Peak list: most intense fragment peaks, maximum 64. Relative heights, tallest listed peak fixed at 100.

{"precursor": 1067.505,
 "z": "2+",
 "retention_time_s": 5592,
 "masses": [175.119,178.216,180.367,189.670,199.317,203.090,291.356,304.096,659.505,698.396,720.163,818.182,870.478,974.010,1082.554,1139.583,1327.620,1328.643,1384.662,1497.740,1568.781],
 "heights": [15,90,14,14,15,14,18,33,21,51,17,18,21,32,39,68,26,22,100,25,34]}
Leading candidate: DGMVYALGGMGPDTAPQAQVR
Reliability: 0.99
Elemental formula: C90H144N26O30S2
Calculated mass: 2132.9983 Da
Explained intensity: 60%
Bonds covered: 10 of 20
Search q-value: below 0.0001
Protein: Kelch domain-containing protein 8B (KLHDC8B, Q8IXV7)
Residues: 126-146
Precursor neutral mass: 2132.995 Da
Interpreted peaks: 1384.66 -> y14; 1139.58 -> y11; 698.40 -> y6; 1082.55 -> y10; 1568.78 -> y16; 304.10 -> b3; 1327.62 -> y13; 1497.74 -> y15; 870.48 -> y8; 175.12 -> y1

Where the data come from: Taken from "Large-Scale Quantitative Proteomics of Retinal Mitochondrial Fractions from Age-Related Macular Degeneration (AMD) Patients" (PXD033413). Derived from Homo sapiens. Experimental condition: material: retinal pigment epithelium, organelle-enriched fraction; clinical group: no AMD (Minnesota Grading System stage 1). Digestion protease: trypsin. The measurements were made on Orbitrap Fusion Lumos.